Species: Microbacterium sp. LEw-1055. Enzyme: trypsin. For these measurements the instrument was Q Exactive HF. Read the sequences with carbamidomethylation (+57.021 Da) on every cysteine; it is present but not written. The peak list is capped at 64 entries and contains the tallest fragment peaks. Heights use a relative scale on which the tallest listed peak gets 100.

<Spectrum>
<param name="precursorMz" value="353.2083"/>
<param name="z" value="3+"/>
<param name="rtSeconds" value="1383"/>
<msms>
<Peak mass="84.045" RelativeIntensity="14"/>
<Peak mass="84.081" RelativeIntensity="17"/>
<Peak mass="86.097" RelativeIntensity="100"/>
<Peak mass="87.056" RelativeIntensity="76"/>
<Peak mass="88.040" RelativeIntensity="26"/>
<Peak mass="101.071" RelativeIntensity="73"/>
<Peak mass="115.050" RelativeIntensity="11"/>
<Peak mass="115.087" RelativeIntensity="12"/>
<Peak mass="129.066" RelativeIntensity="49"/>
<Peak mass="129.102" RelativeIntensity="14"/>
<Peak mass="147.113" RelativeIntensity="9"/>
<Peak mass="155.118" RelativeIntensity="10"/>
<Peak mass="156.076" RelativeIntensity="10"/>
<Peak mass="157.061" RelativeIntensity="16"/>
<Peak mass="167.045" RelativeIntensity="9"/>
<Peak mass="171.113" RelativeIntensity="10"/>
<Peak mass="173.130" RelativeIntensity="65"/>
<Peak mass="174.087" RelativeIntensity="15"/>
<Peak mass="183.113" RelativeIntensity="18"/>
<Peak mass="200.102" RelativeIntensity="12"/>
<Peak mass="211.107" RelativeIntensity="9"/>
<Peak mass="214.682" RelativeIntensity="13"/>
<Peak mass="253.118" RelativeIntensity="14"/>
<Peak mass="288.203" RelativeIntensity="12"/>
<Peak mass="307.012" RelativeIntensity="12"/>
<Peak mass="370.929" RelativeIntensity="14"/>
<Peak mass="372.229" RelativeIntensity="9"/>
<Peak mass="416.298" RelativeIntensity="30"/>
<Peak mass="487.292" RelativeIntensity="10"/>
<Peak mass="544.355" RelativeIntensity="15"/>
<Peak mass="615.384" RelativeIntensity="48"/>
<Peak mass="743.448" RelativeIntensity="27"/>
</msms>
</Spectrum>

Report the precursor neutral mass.
1056.603 Da = 3 × (m/z − 1.00728).

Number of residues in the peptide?
The peptide has 10 residues.

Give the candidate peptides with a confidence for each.
* NSLGAAQLRK (prob. 0.99)

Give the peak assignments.
147.113 -> y1+ | 416.298 -> y3+ | 544.355 -> y4+ | 615.384 -> y5+ | 743.448 -> y7+ | 372.229 -> y7++ | 129.102 -> y1-H2O+ | 87.056 -> a1+ | 174.087 -> a2+ | 129.066 -> GA internal | 171.113 -> LG internal | 200.102 -> AQ internal | 84.045 -> immonium Q-NH3 | 84.081 -> immonium K-NH3 | 86.097 -> immonium L/I | 101.071 -> immonium Q